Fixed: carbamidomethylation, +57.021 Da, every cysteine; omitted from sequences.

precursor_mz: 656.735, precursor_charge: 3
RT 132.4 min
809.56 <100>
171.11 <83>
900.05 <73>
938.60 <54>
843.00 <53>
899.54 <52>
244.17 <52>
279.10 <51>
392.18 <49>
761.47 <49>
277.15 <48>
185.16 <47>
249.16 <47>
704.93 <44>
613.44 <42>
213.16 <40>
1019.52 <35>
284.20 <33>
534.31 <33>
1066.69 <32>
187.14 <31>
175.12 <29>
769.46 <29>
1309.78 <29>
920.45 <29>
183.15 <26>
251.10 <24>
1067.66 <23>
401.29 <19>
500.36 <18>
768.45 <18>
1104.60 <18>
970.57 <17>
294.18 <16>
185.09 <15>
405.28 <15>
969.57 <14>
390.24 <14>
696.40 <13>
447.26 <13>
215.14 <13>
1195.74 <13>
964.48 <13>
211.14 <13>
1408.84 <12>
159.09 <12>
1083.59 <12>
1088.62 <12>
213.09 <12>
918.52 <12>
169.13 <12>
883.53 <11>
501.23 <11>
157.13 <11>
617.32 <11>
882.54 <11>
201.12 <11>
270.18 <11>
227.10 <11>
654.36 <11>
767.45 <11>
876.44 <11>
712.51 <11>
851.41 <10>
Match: AVLYIVNEKEPVLVLIR
ID confidence: 99%
Theoretical neutral mass: 1967.1819 Da | Explained intensity: 58% | From protein: Proline--tRNA ligase (proS, O66690) | Protein positions: 279-295 | Neutral mass: 1967.183 Da
Annotated peaks:
b2+ 171.11
y1+ 175.12
int. VL-CO 185.16
int. VL 213.16
int. EP 227.10
int. LY-CO 249.16
int. LY 277.15
b3+ 284.20
int. LYI 390.24
y3+ 401.29
y7++ 405.28
b4+ 447.26
y4+ 500.36
int. NEKE 501.23
y5+ 613.44
y12++ 704.93
y6+ 712.51
y13++ 761.47
y7+ 809.56
y14++ 843.00
y15++ 899.54
y15++ iso1 900.05
y8+ 938.60
y9+ 1066.69
y10+ 1195.74
y11+ 1309.78
y12+ 1408.84

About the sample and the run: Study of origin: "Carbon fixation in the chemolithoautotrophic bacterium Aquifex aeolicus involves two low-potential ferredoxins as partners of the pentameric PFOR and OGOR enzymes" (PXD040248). The sample is from Aquifex aeolicus. Experimental condition: strain: VF5; material: cells; medium: SME mineral medium with thiosulfate under H2/CO2; time: late exponential phase; extract: total protein extract (5% SDS), S-Trap digestion. Proteins were subjected to digestion with trypsin. Spectra were recorded on Q Exactive using HCD fragmentation.